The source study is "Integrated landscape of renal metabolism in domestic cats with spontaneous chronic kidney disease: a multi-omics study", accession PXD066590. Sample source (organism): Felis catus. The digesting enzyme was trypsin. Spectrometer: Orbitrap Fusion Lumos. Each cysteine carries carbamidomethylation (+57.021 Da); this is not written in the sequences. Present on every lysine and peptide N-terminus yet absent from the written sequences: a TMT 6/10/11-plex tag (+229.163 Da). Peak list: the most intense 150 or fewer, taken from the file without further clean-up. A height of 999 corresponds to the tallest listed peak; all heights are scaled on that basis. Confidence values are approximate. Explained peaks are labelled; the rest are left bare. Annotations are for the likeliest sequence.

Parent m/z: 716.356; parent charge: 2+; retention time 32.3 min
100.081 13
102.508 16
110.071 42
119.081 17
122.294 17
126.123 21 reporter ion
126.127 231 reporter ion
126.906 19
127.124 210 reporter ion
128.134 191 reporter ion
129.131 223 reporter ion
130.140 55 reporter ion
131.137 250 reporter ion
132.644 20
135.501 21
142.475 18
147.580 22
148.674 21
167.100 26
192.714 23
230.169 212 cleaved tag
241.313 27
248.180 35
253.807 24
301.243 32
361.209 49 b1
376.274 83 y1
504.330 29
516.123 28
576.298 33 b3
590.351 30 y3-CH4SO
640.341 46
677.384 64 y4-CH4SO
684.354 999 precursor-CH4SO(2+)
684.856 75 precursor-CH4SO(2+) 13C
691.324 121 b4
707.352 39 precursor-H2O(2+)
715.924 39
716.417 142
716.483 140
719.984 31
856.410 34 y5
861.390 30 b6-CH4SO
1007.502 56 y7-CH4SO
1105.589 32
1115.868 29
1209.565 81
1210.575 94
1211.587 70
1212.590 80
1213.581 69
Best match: MSQDSM[+15.9949]MK [50%]; alternatively MSQDSMM[+15.9949]K [40%]
The peaks do not settle the modification site.